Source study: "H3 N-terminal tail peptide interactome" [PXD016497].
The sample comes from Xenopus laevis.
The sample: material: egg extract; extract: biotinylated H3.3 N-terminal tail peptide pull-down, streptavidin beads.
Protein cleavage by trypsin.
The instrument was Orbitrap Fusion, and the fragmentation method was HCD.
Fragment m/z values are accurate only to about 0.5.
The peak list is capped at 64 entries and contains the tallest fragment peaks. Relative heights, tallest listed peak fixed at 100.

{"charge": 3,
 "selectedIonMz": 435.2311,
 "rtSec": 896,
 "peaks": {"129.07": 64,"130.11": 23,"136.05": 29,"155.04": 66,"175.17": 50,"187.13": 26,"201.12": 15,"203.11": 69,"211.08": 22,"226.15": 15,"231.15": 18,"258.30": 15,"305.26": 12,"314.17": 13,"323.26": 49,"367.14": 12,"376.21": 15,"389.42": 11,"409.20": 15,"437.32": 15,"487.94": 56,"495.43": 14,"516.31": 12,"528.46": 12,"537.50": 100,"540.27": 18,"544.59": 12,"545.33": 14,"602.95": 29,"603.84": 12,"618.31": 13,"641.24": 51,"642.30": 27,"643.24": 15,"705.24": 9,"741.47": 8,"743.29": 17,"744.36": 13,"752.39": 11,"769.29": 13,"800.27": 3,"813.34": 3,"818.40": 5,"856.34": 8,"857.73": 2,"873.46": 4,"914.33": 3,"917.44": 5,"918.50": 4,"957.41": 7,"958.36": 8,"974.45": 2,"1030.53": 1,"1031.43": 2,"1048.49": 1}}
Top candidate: VMVTLDEANRR
Reliability: very high
Mods: none; Formula: C53H94N18O18S; Theoretical neutral mass: 1302.6714 Da; Precursor mass error: +0.0 ppm; Share of listed intensity explained: 49%; Bond coverage: 7 of 10; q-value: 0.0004; Observed mass: 1302.671 Da; Residues whose order the peaks leave open: L5-D6, A8-R10
Peak annotations: y1 = 175.17, a2 = 203.11, b2 = 231.15, y2-NH3 or y5-H2O²⁺ = 314.17, y5²⁺ = 323.26, y7²⁺ = 437.32, y8²⁺ = 487.94, y4 = 516.31, y9-H2O²⁺ = 528.46, y9²⁺ = 537.50, y10²⁺ = 602.95, b6-H2O = 641.24, b6-H2O+i = 642.30, y7-NH3 = 856.34, y7 = 873.46, y8-NH3 = 957.41, y8 = 974.45